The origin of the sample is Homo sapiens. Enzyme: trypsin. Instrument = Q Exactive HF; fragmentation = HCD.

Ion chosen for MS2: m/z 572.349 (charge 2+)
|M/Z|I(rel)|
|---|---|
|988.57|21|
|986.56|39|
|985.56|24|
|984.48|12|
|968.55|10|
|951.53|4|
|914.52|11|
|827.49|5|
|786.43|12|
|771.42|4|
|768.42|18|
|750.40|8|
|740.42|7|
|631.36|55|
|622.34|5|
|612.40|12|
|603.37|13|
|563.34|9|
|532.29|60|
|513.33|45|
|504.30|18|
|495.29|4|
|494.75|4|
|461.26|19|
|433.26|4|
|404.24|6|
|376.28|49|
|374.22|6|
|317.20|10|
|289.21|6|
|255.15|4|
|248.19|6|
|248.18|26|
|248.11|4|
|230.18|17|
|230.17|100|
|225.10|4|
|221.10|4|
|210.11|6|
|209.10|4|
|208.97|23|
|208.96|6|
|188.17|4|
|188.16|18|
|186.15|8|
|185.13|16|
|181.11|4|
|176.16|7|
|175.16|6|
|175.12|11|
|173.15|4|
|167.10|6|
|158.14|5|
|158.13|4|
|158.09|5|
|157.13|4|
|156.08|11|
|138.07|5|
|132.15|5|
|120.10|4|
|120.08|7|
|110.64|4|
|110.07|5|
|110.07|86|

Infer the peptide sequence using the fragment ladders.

Precursor (2+) at m/z 572.349: neutral mass 1142.683 Da.

Start at 19.018 (water plus a proton) and follow the y series from the C-terminus:
y1 376.28: +357.26 = K(+229.16)
y2 513.33: +137.05 = H
y3 612.40: +99.07 = V
y(n) 827.49: +215.09 = a mass that would fit N + T, or Q + S
From the last y ion to the intact peptide (MH+): 316.20 = S with the terminal +229.16

For the b series, read from the N-terminus and start from a proton (1.007):
b1 317.20: +316.19 = S with the terminal +229.16
b2 374.22: +57.02 = G
b3 461.26: +87.04 = S
b4 532.29: +71.03 = A
b5 631.36: +99.07 = V
b6 768.42: +137.06 = H
MH+ minus water minus the last b ion: 357.26 = K(+229.16)

[TMT6plex]-SGSAVHK[TMT6plex], calculated mass 1142.681 Da, is the peptide that was matched.

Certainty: confident
Explained peaks:
  376.28 y1 +K[TMT6plex]
  513.33 y2 +H
  612.40 y3 +V
  827.49 y6 +GSA
  317.20 b1 +[TMT6plex]-S
  374.22 b2 +G
  461.26 b3 +S
  532.29 b4 +A
  631.36 b5 +V
  768.42 b6 +H
  289.21 a1
  433.26 a3
  504.30 a4
  603.37 a5
  740.42 a6
  563.34 parent-H2O^2+
  110.07 Imm-H
  230.17 cleaved tag